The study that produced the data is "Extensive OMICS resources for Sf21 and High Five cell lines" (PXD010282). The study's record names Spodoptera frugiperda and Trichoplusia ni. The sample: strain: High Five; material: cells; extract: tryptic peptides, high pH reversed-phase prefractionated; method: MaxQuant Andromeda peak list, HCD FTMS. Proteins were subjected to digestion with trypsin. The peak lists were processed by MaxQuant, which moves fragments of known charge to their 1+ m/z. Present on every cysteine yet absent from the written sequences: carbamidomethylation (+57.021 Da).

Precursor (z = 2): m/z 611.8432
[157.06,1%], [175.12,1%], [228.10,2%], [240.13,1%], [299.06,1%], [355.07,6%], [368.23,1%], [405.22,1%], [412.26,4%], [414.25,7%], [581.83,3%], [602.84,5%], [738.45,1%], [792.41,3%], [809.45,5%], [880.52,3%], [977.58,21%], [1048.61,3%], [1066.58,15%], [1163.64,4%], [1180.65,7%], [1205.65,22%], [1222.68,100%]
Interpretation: SSAPAAKPTPPAK (90%)
Chemical formula: C54H91N15O17
Monoisotopic mass: 1221.6717 Da
Explained intensity: 65%
Bond coverage: 5 of 12
From protein: Microtubule-associated protein 1A-like (LOC113508695, A0A7E5X2Y6)
Residues: 1578-1590
Organism: Trichoplusia ni
Order not shown by the fragments: K7-T9, P10-K13
Ions assigned:
b2-H2O: 157.06
b3-H2O: 228.10
y4: 412.26
precursor-H2O(2+): 602.84
y7: 738.45
y9: 880.52
y10: 977.58
y11: 1048.61
precursor: 1222.68